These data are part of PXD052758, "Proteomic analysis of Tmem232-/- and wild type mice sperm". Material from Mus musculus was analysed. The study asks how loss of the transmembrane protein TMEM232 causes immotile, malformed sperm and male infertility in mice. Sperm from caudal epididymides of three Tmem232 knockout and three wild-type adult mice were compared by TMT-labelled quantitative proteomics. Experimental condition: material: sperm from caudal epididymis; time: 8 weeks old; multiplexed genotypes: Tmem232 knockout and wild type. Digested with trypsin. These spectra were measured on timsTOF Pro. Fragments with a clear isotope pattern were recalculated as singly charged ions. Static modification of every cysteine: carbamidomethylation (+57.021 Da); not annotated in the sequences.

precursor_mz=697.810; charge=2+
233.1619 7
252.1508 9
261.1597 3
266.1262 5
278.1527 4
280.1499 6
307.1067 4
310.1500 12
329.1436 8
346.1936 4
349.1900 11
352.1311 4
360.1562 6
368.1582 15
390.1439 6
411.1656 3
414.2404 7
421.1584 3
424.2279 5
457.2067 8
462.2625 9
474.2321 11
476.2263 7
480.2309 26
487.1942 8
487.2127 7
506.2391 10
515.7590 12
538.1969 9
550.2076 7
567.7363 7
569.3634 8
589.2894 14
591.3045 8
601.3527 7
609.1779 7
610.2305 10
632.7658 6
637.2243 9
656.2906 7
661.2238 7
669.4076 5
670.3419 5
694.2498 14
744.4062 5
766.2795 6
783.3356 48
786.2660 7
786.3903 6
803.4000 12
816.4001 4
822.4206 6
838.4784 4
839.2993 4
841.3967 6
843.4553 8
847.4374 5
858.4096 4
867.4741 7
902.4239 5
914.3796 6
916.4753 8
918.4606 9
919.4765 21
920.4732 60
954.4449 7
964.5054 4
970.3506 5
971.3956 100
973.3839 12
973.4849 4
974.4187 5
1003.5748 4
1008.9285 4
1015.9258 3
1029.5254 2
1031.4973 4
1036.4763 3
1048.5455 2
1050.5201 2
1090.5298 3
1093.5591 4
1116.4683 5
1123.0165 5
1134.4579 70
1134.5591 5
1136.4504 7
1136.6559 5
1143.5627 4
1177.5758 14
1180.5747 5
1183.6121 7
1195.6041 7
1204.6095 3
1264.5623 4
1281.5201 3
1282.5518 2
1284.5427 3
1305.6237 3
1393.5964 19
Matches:
  LFYGMSSEMAMK | 99%
Molecular formula: C61H95N13O18S3
Calculated mass: 1393.6080 Da
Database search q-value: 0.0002
From protein: GMP reductase 2 (Gmpr2, Q99L27)
Species: Mus musculus
Order taken from the database: S6-E8, M11-K12
Peak labels:
- 278.1527: y2
- 349.1900: y3
- 480.2309: y4
- 783.3356: y7
- 914.3796: y8
- 971.3956: y9
- 1134.4579: y10
- 567.7363: y10^2
- 1281.5201: y11
- 261.1597: b2
- 424.2279: b3
- 1116.4683: y10-H2O
- 632.7658: y11-NH3^2
- 233.1619: a2
- 352.1311: internal YGM
- 368.1582: internal FYG